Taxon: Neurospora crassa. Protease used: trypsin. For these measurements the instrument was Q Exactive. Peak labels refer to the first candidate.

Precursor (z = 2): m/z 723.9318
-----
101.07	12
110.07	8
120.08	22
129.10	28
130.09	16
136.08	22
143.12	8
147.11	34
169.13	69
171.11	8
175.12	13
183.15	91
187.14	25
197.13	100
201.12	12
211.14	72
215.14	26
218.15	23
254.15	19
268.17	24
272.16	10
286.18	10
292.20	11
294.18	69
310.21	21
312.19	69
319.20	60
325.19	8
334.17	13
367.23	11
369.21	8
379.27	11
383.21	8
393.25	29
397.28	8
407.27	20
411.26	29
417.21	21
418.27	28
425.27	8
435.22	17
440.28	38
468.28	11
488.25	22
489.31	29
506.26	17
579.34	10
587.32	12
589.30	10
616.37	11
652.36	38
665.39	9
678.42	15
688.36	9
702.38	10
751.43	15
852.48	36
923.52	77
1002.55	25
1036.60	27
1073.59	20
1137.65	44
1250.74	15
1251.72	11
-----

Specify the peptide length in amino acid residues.
It has 14 residues.

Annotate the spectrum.
147.11: y1; 218.15: y2; 319.20: y3; 418.27: y4; 489.31: y5; 652.36: y6; 751.43: y7; 852.48: y8; 923.52: y9; 1036.60: y10; 1137.65: y11; 1250.74: y12; 197.13: b2; 310.21: b3; 411.26: b4; 129.10: y1-H2O; 130.09: y1-NH3; 201.12: y2-NH3; 665.39: y13-H2O++; 292.20: b3-H2O; 393.25: b4-H2O; 678.42: b7-H2O; 169.13: a2; 143.12: int. AV-CO; 171.11: int. AV; 183.15: int. PL-CO; 187.14: int. LT-CO; 211.14: int. PL; 215.14: int. LT; 254.15: int. ATV-H2O; 268.17: int. TIA-H2O; 272.16: int. ATV; 286.18: int. TIA; 294.18: int. PLT-H2O; 312.19: int. PLT; 334.17: int. VYA; 425.27: int. PLTI; 435.22: int. ATVY; 136.08: imm. Y

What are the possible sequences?
VPLTIATVYAVTAK 99%